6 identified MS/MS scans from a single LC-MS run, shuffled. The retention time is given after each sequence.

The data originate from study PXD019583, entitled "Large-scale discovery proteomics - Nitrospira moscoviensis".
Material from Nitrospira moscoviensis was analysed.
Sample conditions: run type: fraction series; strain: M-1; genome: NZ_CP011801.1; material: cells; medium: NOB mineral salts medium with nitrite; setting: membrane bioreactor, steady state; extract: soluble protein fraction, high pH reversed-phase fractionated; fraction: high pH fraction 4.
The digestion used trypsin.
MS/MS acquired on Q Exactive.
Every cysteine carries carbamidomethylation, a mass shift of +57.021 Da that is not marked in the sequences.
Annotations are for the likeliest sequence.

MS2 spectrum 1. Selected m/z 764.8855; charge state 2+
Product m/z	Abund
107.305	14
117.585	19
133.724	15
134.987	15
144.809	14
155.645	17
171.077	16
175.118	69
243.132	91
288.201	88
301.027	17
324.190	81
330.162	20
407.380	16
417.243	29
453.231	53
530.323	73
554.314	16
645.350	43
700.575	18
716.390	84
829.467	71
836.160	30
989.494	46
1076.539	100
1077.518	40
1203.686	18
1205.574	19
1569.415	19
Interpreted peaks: 1076.539 y9+; 243.132 int LE; 288.201 y2+; 716.390 y6+; 324.190 b3+; 530.323 y4+; 829.467 y7+; 175.118 y1+; 453.231 b4+; 989.494 y8+; 645.350 y5+; 417.243 y3+; 330.162 int LES; 1205.574 y10+
Candidates:
  (-17.03)-QVLESCLADLELR [99%]
tR = 101.3 min

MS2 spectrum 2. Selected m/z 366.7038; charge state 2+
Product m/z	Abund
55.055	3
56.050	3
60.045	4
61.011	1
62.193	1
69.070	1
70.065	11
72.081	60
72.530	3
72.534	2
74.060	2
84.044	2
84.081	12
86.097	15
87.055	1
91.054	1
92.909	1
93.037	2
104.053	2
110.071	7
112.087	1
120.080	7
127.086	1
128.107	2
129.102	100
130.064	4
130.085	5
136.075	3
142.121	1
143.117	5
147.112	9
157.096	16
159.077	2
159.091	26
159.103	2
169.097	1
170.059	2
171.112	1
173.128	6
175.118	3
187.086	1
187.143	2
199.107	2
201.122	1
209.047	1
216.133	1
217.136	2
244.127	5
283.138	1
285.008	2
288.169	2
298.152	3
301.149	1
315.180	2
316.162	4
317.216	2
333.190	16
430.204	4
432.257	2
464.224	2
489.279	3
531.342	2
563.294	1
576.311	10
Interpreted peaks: 129.102 a2+; 72.081 imm. V; 159.091 imm. W; 333.190 y2+; 157.096 b2+; 84.081 imm. K-NH3; 576.311 y5+; 147.112 y1+; 130.085 y1-NH3+; 244.127 b3+; 316.162 y2-NH3+; 430.204 int SGVW; 60.045 imm. S; 489.279 y4+; 315.180 y2-H2O+; 432.257 y3+; 301.149 b4+; 283.138 b4-H2O+; 216.133 a3+
Candidates:
  GVSGVWK [99%]
tR = 23.2 min

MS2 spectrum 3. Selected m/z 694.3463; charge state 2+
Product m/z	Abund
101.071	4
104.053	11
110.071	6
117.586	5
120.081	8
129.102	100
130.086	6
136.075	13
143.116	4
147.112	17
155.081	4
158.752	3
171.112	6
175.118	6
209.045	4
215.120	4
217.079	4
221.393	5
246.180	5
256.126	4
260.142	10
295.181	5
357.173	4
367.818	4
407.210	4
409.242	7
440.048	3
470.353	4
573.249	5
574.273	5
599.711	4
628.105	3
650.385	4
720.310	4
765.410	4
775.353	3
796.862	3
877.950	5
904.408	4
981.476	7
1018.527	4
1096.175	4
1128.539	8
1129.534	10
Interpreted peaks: 129.102 y1-H2O+; 147.112 y1+; 136.075 imm. Y; 104.053 imm. M; 260.142 b2+; 120.081 imm. F; 409.242 y3+; 981.476 y8+; 130.086 y1-NH3+; 246.180 y2+; 765.410 y6+; 407.210 b3+; 650.385 y5+; 101.071 imm. Q; 357.173 int DQL
Candidates:
  MKFDTDQLYVK [99%]
tR = 51.6 min

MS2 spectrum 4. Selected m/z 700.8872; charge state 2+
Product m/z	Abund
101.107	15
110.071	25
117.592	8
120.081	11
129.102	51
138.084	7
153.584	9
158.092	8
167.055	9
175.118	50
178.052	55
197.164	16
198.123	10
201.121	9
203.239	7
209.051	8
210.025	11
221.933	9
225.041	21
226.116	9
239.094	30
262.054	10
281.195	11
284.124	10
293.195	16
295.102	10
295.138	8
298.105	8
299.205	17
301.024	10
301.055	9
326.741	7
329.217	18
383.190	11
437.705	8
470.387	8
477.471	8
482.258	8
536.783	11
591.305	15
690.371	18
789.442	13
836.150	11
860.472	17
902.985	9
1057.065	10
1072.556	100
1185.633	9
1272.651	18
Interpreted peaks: 1072.556 y10+; 175.118 y1+; 329.217 b3+; 690.371 y6+; 860.472 y8+; 591.305 y5+; 101.107 a1+; 789.442 y7+; 383.190 int PDAV; 536.783 y10++; 198.123 b2-H2O+; 284.124 int PDA; 1185.633 y11+; 482.258 int PDAVV; 158.092 y1-NH3+
Candidates:
  KSLPDAVVTVTDR [99%]
tR = 41.2 min

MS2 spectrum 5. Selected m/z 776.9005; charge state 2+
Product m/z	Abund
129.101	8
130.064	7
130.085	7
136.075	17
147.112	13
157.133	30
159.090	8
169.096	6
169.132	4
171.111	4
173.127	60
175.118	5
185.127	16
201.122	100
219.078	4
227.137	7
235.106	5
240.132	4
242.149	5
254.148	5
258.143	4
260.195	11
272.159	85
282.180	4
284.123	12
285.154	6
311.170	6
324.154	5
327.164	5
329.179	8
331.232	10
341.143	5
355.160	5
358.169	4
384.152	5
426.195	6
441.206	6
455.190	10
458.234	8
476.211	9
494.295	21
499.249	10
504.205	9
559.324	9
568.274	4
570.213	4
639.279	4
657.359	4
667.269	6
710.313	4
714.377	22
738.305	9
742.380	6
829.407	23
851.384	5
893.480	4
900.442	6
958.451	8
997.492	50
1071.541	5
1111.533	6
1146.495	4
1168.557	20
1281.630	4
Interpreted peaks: 201.122 b2+; 272.159 b3+; 173.127 a2+; 997.492 y9+; 157.133 int LA-CO; 829.407 y7+; 714.377 y6+; 494.295 y4+; 1168.557 y11+; 136.075 imm. Y; 185.127 int LA; 147.112 y1+; 284.123 int PAD; 260.195 y2+; 499.249 y9++; 455.190 int GYYA; 331.232 y3+; 504.205 int PADGY; 129.101 y1-H2O+; 130.085 y1-NH3+; 285.154 int IGN; 900.442 y8+; 667.269 int PADGYY; 169.096 int PA; 1111.533 y10+; 254.148 b3-H2O+; 235.106 int YA; 384.152 int GYY; 242.149 int AIG; 341.143 int PADG; 171.111 int IG; 657.359 y5+; 1281.630 y12+
Candidates:
  SLAIGNPADGYYALK [99%]
tR = 69.4 min

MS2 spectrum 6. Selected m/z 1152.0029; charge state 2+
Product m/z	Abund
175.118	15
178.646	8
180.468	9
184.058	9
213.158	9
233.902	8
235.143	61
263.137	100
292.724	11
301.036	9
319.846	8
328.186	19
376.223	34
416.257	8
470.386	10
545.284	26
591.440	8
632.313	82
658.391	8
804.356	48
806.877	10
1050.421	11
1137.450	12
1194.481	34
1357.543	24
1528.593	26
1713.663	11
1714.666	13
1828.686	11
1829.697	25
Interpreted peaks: 263.137 b2+; 632.313 y6+; 235.143 a2+; 804.356 y8+; 1194.481 y12+; 376.223 b3+; 1528.593 y15+; 545.284 y5+; 1357.543 y13+; 328.186 int LVD; 175.118 y1+; 1714.666 y17+ isotope; 1137.450 y11+; 1713.663 y17+; 1050.421 y10+; 1828.686 y18+; 213.158 int VL
Candidates:
  YVLVDGQGNYGSMDGDSPAAMR [99%]
tR = 69.3 min